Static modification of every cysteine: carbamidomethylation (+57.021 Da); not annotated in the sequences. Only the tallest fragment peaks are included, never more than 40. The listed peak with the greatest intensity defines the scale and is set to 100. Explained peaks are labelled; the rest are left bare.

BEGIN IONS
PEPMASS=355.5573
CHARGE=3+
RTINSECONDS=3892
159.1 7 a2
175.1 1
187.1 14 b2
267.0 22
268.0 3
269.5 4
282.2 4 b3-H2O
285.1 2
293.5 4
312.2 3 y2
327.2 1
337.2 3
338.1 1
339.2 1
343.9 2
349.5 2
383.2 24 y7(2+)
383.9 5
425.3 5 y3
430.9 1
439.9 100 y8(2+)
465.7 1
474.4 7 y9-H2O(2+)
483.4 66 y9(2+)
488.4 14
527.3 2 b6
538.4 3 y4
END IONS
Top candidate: VSLGGILIHR (almost certain)
Modifications: none; Molecular formula: C48H85N15O12; Calculated monoisotopic mass: 1063.6502 Da; Precursor error: -0.1 ppm; Intensity explained: 78%; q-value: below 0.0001; From protein: Putative ABC transporter ATP-binding protein SAV2684 (SAV2684, Q99QV7); Location: 154-163; Protein's organism: Staphylococcus aureus; Precursor neutral mass: 1063.650 Da; Residues whose order the peaks leave open: G4-I6, H9-R10

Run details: The sample was taken from Staphylococcus aureus subsp. aureus str. Newman. Glass-bead lysis, TCEP reduction, iodoacetamide alkylation, tryptic in-solution digest, C18 ZipTip desalting; nanoLC (20 cm C18, 180 min acetonitrile gradient) on Orbitrap Elite/Velos Pro, full scan at 60,000 resolution, top-20 CID MS/MS in ion trap. Sample conditions: strain: Newman; material: cells; medium: chemically defined medium without methionine; treatment: methionine addition after methionine deprivation; dose: 10 mM methionine; time: 240 min after methionine addition; method: Orbitrap Elite, label-free. Digested with trypsin. Fragmentation technique: CID. Fragments were measured at unit resolution, so match them within 0.5 m/z.